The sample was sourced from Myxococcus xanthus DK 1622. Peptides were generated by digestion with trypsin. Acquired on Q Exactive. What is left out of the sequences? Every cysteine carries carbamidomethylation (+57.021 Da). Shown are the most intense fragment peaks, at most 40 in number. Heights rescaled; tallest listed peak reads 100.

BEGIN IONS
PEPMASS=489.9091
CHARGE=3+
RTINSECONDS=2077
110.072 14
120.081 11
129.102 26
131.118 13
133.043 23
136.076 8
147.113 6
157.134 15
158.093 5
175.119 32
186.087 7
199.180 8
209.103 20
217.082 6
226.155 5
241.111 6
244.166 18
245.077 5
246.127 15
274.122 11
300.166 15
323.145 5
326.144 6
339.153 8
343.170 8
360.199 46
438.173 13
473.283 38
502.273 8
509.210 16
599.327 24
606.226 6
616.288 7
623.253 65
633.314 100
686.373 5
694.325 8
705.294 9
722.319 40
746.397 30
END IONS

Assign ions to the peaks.
175.12 y1; 360.20 y3; 473.28 y4; 633.31 y5; 746.40 y6; 209.10 b2; 323.15 b3; 438.17 b4; 509.21 b5; 623.25 b6; 722.32 b7; 158.09 y1-NH3; 343.17 y3-NH3; 616.29 y5-NH3; 606.23 b6-NH3; 705.29 b7-NH3; 694.33 a7; 186.09 internal AN; 246.13 internal LC-CO; 274.12 internal LC; 110.07 immonium H; 133.04 immonium C(cam)

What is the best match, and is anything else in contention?
AHNDANVLCLGQR [high]